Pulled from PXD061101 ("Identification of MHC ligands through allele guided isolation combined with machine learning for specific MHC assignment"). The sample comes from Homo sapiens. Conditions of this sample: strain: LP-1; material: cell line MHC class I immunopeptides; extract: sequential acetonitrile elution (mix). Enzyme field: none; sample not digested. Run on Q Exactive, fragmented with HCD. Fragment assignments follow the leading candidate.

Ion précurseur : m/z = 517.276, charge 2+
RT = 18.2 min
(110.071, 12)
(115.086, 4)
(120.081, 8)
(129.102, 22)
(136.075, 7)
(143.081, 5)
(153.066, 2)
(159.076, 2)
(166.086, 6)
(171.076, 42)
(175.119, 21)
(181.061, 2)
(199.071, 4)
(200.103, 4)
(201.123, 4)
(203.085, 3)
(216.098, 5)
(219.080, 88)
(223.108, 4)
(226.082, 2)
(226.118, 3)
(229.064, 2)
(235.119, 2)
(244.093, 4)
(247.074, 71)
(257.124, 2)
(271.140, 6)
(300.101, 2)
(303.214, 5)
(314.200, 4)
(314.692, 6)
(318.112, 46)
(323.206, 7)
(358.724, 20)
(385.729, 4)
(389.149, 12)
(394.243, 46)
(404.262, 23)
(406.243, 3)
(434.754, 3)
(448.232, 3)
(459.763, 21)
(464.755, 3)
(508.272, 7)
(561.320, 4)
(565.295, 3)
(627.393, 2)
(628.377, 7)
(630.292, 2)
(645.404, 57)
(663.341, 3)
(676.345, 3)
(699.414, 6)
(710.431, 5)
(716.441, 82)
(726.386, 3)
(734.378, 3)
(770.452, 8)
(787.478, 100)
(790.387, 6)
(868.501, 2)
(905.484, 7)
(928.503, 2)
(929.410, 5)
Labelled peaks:
ion	m/z
y1	175.119
y2	303.214
y3	404.262
y5	645.404
y5^2	323.206
y6	716.441
y6^2	358.724
y7	787.478
y7^2	394.243
y8^2	459.763
b2	247.074
b3	318.112
b4	389.149
b6	630.292
y5-H2O	627.393
y5-NH3	628.377
y5-H2O^2	314.200
y5-NH3^2	314.692
y6-NH3	699.414
y7-NH3	770.452
y7-NH3^2	385.729
b2-H2O	229.064
b3-H2O	300.101
a2	219.080
parent-H2O^2	508.272
int. AA-CO	115.086
int. AA	143.081
int. AQ	200.103
int. MA	203.085
int. AAQ	271.140
Suggested sequence: DMAAQITKR, near certain, 99%
Intensity explained: 78%; Neutral mass: 1032.537 Da
Further peaks fit a co-eluting peptide: KPRSLQTGF/2 at m/z 517.29, with y1 166.086, y2 223.108, y5 565.295, b6 710.431, b8 868.501, y8 905.484